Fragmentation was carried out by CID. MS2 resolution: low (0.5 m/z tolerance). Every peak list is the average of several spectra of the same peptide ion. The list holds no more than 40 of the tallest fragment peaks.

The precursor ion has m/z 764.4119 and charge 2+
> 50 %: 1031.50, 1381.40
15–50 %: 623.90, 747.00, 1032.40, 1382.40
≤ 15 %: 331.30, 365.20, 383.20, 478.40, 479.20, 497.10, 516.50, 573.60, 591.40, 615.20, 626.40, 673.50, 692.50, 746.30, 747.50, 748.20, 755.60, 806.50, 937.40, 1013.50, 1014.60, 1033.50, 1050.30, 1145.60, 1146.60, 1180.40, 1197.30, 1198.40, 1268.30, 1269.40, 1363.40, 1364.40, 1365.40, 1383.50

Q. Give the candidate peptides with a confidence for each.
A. Q[Gln->pyro-Glu]AVTNPQNTLFAIK
Match probability: 0.99

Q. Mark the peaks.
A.
331.30  y3
365.20  b4-H2O
383.20  b4
478.40  y4
479.20  b5-H2O
497.10  b5
516.50  y9^2
573.60  y10^2
591.40  y5
623.90  y11^2
673.50  y12^2
692.50  y6
806.50  y7
937.40  b9
1013.50  y9-H2O
1031.50  y9
1032.40  y9 isotope
1050.30  b10
1145.60  y10
1146.60  y10 isotope
1180.40  b11-NH3
1197.30  b11
1198.40  b11 isotope
1268.30  b12
1269.40  b12 isotope
1381.40  b13
1382.40  b13 isotope

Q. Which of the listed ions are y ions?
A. y3, y4, y5, y6, y7, y9, y10, y11 and y12.

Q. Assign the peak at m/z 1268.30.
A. m/z 1268.30 is assigned as b12, that is, the first 12 residues (QAVTNPQNTLFA), charge 1+.

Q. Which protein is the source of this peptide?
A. Chaperone protein DnaK (dnaK, P0A6Y8), residues 57 to 70.